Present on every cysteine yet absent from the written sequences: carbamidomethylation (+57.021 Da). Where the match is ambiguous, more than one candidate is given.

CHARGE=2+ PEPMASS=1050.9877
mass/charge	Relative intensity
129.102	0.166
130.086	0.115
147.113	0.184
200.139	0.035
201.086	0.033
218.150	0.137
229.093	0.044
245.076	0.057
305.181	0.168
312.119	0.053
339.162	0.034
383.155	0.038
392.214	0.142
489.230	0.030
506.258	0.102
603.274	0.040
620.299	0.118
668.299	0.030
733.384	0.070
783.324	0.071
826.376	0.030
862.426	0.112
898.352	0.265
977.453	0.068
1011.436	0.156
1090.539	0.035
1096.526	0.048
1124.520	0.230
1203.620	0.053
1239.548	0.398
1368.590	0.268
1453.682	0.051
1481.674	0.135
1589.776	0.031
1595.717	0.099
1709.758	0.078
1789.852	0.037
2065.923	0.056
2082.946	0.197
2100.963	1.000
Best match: (pyro)-QAEAERDDLLDELNNSSAK
Confidence in the match: near certain, 99%
Other contenders: none
Mass error: +0.1 ppm
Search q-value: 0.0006
Measured neutral mass: 2099.961 Da
Fragment assignments:
y1-H2O: 129.102
y1-NH3: 130.086
y1: 147.113
y2-H2O: 200.139
int AE: 201.086
y2: 218.150
int NN: 229.093
int DE: 245.076
y3: 305.181
b3: 312.119
b4: 383.155
y4: 392.214
y9 2+: 489.230
y5: 506.258
y6-NH3: 603.274
y6: 620.299
b6: 668.299
y7: 733.384
b7: 783.324
y8: 862.426
b8: 898.352
y9: 977.453
b9: 1011.436
y10: 1090.539
a10: 1096.526
b10: 1124.520
y11: 1203.620
b11: 1239.548
b12: 1368.590
a13: 1453.682
b13: 1481.674
y14: 1589.776
b14: 1595.717
b15: 1709.758
y16: 1789.852
p: 2100.963

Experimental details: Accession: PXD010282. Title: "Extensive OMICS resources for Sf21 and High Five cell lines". Organisms in this study: Spodoptera frugiperda and Trichoplusia ni. The sample: strain: Sf21; material: cells; extract: tryptic peptides, high pH reversed-phase prefractionated; method: MaxQuant Andromeda peak list, HCD FTMS. Digestion enzyme: trypsin. Multiply charged fragments may be listed at their singly charged m/z, since the data were charge-deconvoluted.